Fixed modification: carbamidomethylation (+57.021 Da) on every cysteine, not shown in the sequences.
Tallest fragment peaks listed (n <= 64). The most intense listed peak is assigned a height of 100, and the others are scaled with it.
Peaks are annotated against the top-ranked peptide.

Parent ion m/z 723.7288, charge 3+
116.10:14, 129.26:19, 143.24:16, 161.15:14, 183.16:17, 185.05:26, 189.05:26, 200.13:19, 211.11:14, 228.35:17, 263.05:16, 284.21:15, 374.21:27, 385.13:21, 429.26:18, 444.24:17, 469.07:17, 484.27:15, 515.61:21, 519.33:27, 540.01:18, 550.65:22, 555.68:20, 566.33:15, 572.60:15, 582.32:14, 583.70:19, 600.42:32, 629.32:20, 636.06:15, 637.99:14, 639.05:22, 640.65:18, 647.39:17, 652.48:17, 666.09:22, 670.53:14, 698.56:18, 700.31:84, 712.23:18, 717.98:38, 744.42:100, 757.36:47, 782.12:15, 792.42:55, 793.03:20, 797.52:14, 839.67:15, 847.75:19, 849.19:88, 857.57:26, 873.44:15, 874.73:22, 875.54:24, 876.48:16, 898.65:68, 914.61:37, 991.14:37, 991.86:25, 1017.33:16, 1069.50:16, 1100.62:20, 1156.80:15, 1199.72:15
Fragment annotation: 647.39 (y5); 744.42 (y6 +P); 857.57 (y7 +L); 429.26 (y7^2); 914.61 (y8 +G); 1100.62 (y10 +SV); 1199.72 (y11 +V); 600.42 (y11^2); 700.31 (y13^2 +AE); 757.36 (y14^2 +L); 792.42 (y15^2 +A); 849.19 (y16^2 +L); 898.65 (y17^2 +V); 991.14 (y19^2 +GQ); 189.05 (b2 +ST); 374.21 (b4 +GQ); 1156.80 (b12); 161.15 (a2); 717.98 (parent-H2O^3)
Interpretation: STGQVLALAEVSVGLPCRPSK
Confidence in the match: 99%
Formula: C93H161N27O30S | Theoretical neutral mass: 2168.1623 Da | Mass error: +1.0 ppm | Intensity explained: 49% | Bond coverage: 13 of 20 | Precursor neutral mass: 2168.165 Da

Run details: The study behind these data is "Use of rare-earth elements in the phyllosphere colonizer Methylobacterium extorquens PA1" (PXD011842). Origin (species): Methylorubrum extorquens PA1. Cells lysed in 8 M urea by sonication, reduced with TCEP, alkylated with iodoacetamide, trypsin-digested, C18-desalted; nanoLC on a 50 cm EASY-Spray C18 column, Orbitrap Fusion DDA top-speed with HCD and ion-trap MS2. Conditions of this sample: strain: PA1; material: bacterial cells. Enzyme used for proteolysis: trypsin. Instrument: Orbitrap Fusion; fragmentation: HCD. Expect fragment mass errors of up to 0.5 m/z.